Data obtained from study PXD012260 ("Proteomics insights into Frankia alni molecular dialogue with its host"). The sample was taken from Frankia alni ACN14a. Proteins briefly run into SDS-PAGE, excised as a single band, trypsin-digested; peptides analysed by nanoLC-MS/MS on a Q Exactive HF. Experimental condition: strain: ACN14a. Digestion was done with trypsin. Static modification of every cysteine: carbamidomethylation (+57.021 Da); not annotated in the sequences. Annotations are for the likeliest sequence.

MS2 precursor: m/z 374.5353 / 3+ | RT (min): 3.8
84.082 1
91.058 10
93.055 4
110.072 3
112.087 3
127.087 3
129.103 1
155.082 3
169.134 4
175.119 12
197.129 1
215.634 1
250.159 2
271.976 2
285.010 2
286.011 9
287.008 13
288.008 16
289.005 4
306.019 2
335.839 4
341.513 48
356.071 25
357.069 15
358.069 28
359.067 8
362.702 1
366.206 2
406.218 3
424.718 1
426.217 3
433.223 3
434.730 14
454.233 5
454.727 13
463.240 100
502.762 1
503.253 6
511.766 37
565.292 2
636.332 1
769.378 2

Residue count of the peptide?
It contains 11 residues.

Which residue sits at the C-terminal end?
Arginine (R)

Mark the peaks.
[(175.119, "y1"), (362.702, "y6^2+"), (406.218, "y7^2+"), (434.730, "y8^2+"), (463.240, "y9^2+"), (511.766, "y10^2+"), (341.513, "y10^3+"), (197.129, "b2"), (565.292, "y4-17"), (636.332, "y5-17"), (426.217, "y8-17^2+"), (454.233, "y9-18^2+"), (454.727, "y9-17^2+"), (502.762, "y10-18^2+"), (503.253, "y10-17^2+"), (169.134, "a2"), (127.087, "internal PG-28"), (155.082, "internal PG"), (110.072, "imm(H)"), (112.087, "imm(R-17)")]

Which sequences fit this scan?
VPGGSAAHNRR
Probability: 0.99
Other contenders: nothing close